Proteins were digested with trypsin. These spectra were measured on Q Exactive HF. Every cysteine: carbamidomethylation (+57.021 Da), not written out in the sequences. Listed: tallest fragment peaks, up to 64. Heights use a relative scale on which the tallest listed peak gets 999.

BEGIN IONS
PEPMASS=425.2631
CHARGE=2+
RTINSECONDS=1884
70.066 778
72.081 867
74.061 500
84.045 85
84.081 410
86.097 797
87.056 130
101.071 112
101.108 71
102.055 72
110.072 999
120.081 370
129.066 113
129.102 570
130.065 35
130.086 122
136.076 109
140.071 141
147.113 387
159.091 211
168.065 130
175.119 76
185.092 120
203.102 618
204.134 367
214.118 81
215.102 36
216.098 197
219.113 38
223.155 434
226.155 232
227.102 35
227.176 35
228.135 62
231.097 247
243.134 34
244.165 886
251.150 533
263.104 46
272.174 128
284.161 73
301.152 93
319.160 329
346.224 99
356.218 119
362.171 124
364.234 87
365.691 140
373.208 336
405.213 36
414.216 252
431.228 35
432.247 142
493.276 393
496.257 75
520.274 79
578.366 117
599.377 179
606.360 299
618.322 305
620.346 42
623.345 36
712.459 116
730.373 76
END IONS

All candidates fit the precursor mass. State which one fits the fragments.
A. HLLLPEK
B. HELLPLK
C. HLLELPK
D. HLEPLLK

C.

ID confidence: 99%
Peak annotations: {"147.113": "y_1 +K", "244.165": "y_2 +P", "599.377": "y_5 +LEL", "712.459": "y_6 +L", "251.150": "b_2 +HL", "364.234": "b_3 +L", "493.276": "b_4 +E", "606.360": "b_5 +L", "129.102": "y_1-H2O", "130.086": "y_1-NH3", "226.155": "y_2-H2O", "346.224": "b_3-H2O", "223.155": "a_2", "578.366": "a_5", "227.176": "LL internal", "243.134": "LE internal", "356.218": "LLE internal", "70.066": "P immonium", "84.045": "E-H2O immonium", "84.081": "K-NH3 immonium", "86.097": "L/I immonium", "101.108": "K immonium", "102.055": "E immonium", "110.072": "H immonium"}